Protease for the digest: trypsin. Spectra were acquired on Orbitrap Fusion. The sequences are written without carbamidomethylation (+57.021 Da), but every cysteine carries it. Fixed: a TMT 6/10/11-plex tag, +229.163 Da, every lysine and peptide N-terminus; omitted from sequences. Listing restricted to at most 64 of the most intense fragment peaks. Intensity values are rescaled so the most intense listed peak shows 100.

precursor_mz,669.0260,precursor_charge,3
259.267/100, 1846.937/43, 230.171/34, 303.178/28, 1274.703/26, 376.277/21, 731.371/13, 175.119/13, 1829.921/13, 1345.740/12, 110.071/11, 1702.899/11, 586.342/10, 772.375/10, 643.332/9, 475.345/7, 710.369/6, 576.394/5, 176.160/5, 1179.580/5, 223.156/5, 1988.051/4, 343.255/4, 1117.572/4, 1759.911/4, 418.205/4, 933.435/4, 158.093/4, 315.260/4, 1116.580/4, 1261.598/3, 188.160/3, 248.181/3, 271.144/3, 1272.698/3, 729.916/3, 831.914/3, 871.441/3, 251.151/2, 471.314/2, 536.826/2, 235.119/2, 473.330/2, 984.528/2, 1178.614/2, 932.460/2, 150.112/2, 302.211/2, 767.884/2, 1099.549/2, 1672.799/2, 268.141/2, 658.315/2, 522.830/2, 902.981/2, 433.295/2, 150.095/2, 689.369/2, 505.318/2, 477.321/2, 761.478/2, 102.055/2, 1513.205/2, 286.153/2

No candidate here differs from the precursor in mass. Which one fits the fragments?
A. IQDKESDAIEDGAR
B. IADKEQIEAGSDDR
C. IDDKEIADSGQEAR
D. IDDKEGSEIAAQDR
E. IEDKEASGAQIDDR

A
Matched b and y ions: 17 for A, 3 for B, 4 for C, 4 for D and 4 for E.

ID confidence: 99%
Ion assignments:
- 102.055: E immonium
- 158.093: y1-NH3
- 175.119: y1
- 230.171: whole tag
- 286.153: y3-NH3
- 303.178: y3
- 315.260: a1
- 343.255: b1
- 418.205: y4
- 471.314: b2
- 536.826: b5^2
- 586.342: b3
- 689.369: int. DKES
- 710.369: y11^2
- 729.916: b9^2
- 731.371: y7
- 767.884: y12^2
- 831.914: y13^2
- 933.435: y9
- 1274.703: b7
- 1345.740: b8
- 1702.899: b11
- 1759.911: b12